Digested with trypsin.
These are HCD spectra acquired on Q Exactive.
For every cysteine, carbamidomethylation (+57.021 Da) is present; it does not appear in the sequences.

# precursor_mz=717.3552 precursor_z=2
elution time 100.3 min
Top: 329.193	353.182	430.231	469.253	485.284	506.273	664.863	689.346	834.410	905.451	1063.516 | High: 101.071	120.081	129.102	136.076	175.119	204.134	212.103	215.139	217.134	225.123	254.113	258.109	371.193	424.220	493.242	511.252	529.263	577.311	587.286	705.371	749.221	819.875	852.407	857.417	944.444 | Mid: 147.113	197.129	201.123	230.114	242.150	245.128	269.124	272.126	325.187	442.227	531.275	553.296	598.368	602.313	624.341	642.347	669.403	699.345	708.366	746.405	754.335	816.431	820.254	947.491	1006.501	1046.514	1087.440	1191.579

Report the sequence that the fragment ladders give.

With a charge of 2+, the precursor at m/z 717.3552 amounts to 1432.696 Da as a neutral molecule.

y series from the C-terminal end, starting value H2O + H+ (19.018):
y1 175.119: +156.101 = R
y? 506.273: +331.154 = a gap of unknown composition
y? 577.311: +71.038 = A
y? 705.371: +128.060 = Q
y? 834.410: +129.039 = E
y? 905.451: +71.041 = A
y? 1006.501: +101.050 = T
y? 1063.516: +57.015 = G
y? 1191.579: +128.063 = Q
Difference between MH+ and the last y ion: 242.12 = possibly E + L/I, or K + N

Beginning at a proton (1.007), read the b ions from the N-terminus:
b? 371.193: +370.186 = a gap of unknown composition
b? 529.263: +158.070 = possibly A + S, or G + T

That gives [242.12]QGTAEQA[331.154]R; these steps do not settle the rest.

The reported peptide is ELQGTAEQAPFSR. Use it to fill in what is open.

242.12 Da is EL, whose residues add up to 242.127.
331.154 Da is PFS, whose residues add up to 331.153.
The peptide's calculated mass is 1432.695 Da.

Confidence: high, 99%
Peak labels:
m/z 101.071: immonium Q
m/z 120.081: immonium F
m/z 175.119: y1
m/z 212.103: internal GTA-H2O
m/z 215.139: a2
m/z 225.123: b2-H2O
m/z 230.114: internal GTA
m/z 245.128: y2-NH3
m/z 371.193: b3
m/z 506.273: y4
m/z 511.252: b5-H2O
m/z 529.263: b5
m/z 577.311: y5
m/z 587.286: y11-H2O++
m/z 705.371: y6
m/z 834.410: y7
m/z 905.451: y8
m/z 1006.501: y9
m/z 1063.516: y10
m/z 1191.579: y11